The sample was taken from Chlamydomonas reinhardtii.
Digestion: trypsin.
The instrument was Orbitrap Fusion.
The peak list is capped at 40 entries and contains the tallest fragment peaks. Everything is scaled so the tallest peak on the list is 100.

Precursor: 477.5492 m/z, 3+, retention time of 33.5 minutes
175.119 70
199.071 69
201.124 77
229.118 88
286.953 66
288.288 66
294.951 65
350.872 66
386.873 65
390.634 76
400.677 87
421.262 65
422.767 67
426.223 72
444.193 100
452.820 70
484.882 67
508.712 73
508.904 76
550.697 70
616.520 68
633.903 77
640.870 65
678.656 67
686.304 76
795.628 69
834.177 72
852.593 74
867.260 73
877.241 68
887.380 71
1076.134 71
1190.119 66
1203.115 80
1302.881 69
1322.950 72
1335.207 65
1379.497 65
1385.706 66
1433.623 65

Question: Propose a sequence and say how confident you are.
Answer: ESVVESNMENHR
Conf.: 99%

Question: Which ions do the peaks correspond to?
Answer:
m/z 175.12: y1
m/z 426.22: y3
m/z 686.30: y5
m/z 400.68: y6++
m/z 887.38: y7
m/z 444.19: y7++
m/z 508.71: y8++
m/z 199.07: b2-H2O

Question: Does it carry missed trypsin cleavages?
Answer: The peptide contains none.

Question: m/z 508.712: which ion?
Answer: m/z 508.712 represents y8++, namely the last 8 residues (ESNMENHR), charge 2+.

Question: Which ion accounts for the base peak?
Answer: That's y7++ at m/z 444.193, in other words the last 7 residues (SNMENHR), charge 2+.